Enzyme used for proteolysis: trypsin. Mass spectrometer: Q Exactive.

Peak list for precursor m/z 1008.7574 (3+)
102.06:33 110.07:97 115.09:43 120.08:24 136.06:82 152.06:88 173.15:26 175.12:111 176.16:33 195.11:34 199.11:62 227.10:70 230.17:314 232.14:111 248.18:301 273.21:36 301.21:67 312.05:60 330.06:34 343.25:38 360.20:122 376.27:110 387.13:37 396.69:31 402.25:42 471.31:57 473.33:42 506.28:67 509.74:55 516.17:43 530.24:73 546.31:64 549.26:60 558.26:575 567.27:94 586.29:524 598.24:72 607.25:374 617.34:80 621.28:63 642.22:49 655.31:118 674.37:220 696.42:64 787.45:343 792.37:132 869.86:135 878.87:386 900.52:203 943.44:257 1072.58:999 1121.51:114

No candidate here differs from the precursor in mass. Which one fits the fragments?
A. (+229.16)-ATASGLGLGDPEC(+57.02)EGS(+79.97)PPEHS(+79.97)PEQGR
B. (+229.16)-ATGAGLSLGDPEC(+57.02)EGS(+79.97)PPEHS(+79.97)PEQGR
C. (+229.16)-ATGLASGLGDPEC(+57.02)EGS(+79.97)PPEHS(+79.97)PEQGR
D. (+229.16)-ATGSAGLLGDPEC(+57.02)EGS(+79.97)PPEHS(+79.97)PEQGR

The answer is D. Matches among the b and y ions: 11 for A, 10 for B, 10 for C and 13 for D.

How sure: secure
Labelled peaks: 102.06 is imm(E) | 110.07 is imm(H) | 175.12 is y1+ | 195.11 is int PP | 199.11 is int PE-CO | 227.10 is int PE | 230.17 is cleaved tag | 232.14 is y2+ | 273.21 is a1+ | 301.21 is b1+ | 360.20 is y3+ | 387.13 is int PEC(+57.02) | 396.69 is y7-H3PO4++ | 402.25 is b2+ | 509.74 is y9-H3PO4++ | 516.17 is int PEC(+57.02)E | 546.31 is b4+ | 558.26 is y10-H3PO4++ | 586.29 is y5+ | 598.24 is y10-H2O++ | 607.25 is y10++ | 617.34 is b5+ | 655.31 is y6-H3PO4+ | 674.37 is b6+ | 787.45 is b7+ | 792.37 is y7-H3PO4+ | 900.52 is b8+ | 1072.58 is b10+